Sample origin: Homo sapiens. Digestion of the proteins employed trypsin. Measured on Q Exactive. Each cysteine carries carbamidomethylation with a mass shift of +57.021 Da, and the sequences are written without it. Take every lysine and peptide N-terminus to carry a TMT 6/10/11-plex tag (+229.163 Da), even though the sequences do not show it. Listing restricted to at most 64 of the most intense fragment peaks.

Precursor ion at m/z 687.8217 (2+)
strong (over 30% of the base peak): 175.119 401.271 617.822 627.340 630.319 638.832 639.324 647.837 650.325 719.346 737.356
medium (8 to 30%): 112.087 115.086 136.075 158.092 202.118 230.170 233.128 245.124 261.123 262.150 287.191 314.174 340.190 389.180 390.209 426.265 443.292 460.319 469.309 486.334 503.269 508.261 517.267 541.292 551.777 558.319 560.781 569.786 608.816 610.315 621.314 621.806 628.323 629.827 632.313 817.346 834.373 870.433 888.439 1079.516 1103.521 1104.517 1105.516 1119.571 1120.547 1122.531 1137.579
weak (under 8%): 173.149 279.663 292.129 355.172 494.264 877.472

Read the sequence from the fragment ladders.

The precursor at m/z 687.8217 with charge 2+ has a neutral mass of 1373.629 Da.

Stepping through the y ions from the C-terminus, beginning from water plus a proton (19.018):
y1 175.119: +156.101 = R
y2 262.150: +87.031 = S
y3 390.209: +128.059 = Q
y5 650.325: +260.116 = possibly L/I + M(+15.99), or P + Y (order not shown)
Taking the last y ion from MH+ leaves 724.31 = a gap that this step does not resolve

b series (read from the N-terminus; start 1.007, a proton):
b1 287.191: +286.184 = G with the terminal +229.16
b2 443.292: +156.101 = R
b3 558.319: +115.027 = D

Across the two ladders, b 558.319 to the complement of y 650.325: 167.00 = S(+79.97)

These steps get as far as GRDS[+79.9663](260.116 Da)QSR, leaving the gaps open.

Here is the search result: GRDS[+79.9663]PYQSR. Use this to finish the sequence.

PY weighs 260.116, for the gap of 260.116.
Peptide mass: 1373.629 Da (calculated).

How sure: 0.99
What each peak is: 175.119 [y1] | 262.150 [y2] | 390.209 [y3] | 650.325 [y5] | 287.191 [b1] | 443.292 [b2] | 558.319 [b3] | 158.092 [y1-NH3] | 245.124 [y2-NH3] | 632.313 [y5-H2O] | 719.346 [y6-H3PO4] | 834.373 [y7-H3PO4] | 426.265 [b2-NH3] | 541.292 [b3-NH3] | 627.340 [b4-H3PO4] | 314.174 [b4-H3PO4^2] | 508.261 [b7-H3PO4^2] | 551.777 [b8-H3PO4^2] | 638.832 [precursor-H3PO4^2] | 389.180 [internal PYQ] | 112.087 [imm R-NH3] | 136.075 [imm Y] | 230.170 [tag ion]